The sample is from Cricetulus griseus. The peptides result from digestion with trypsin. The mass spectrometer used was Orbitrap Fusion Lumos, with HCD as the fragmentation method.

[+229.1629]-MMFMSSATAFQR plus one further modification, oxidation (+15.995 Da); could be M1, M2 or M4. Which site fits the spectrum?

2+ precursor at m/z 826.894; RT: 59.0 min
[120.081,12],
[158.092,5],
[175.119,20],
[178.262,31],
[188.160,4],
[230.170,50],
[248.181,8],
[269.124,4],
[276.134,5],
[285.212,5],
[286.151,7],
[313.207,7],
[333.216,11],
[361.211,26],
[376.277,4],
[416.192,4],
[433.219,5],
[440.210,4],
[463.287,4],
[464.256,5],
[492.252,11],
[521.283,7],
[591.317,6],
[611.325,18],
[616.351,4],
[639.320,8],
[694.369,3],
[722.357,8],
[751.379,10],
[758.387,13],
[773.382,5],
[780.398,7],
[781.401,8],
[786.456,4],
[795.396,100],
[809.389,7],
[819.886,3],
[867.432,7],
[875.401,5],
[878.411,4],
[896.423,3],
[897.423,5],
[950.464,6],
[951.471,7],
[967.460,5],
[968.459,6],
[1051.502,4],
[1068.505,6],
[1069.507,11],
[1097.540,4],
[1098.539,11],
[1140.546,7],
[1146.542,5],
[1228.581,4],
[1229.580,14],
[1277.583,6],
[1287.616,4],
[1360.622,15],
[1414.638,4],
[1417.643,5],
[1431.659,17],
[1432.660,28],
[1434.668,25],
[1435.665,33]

Ion(s) b2 at 492.252 and b3 at 639.320: match for M4, no match for M2. Checked against b1 at 361.211, b2 at 492.252 and b3 at 639.320: M4 fits, no fit for M1. Localized to M4: [+229.1629]-MMFM[+15.9949]SSATAFQR.

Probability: 99%
Matched peaks:
120.081: imm(F)
158.092: y1-NH3
175.119: y1
230.170: tag ion
286.151: y2-NH3
333.216: a1
361.211: b1
433.219: y3-NH3
464.256: a2
492.252: b2
521.283: y4
611.325: a3
639.320: b3
722.357: b4-CH4SO
780.398: y7
809.389: b5-CH4SO
867.432: y8
896.423: b6-CH4SO
950.464: y9-CH4SO
951.471: y9-CH4SO+i
967.460: b7-CH4SO
1068.505: b8-CH4SO
1097.540: y10-CH4SO
1228.581: y11-CH4SO